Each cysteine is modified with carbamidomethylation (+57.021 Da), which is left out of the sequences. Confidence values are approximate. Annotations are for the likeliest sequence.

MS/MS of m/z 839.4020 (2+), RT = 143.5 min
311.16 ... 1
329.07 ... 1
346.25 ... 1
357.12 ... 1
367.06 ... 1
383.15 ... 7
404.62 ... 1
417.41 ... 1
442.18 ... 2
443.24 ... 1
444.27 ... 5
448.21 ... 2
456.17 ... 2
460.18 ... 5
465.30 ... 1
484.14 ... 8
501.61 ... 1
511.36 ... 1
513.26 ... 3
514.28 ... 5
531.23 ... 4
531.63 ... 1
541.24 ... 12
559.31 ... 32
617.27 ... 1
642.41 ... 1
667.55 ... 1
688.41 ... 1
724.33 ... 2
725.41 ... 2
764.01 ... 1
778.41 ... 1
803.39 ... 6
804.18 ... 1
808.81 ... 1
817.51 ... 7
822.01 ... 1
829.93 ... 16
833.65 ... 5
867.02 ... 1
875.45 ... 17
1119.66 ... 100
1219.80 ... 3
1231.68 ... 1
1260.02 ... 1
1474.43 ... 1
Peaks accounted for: 875.45 y9, 1119.66 y11 +PF, 724.33 y15^2+, 460.18 b5, 559.31 b6 +V, 803.39 b8 +PF, 442.18 b5-H2O, 541.24 b6-H2O, 531.23 a6, 829.93 p-H2O^2+
Rank 1: MVDGGVPFPMLSDAGGK
Match confidence: near certain, 99%
Elemental formula: C73H116N18O23S2
Error: -0.5 ppm
Matched intensity: 71%
Bonds covered: 4 of 16
Neutral mass: 1676.789 Da
Order not fixed by the main ion series: M1-V2, D3-G5, P7-F8, P9-K17

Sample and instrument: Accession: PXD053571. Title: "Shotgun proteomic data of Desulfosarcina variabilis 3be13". Species of origin: Desulfosarcina variabilis str. Montpellier. Desulfosarcina variabilis 3be13, a sulfate-reducing bacterium, was grown on different organic substrates and analysed by shotgun proteomics. The design compares protein abundance across substrate adaptation conditions with biological replicates. Sample conditions: strain: 3be13; material: cell pellet. The digest was prepared with trypsin. Instrument of acquisition: Bruker Daltonics amaZon series. MS2 resolution: low (0.5 m/z tolerance).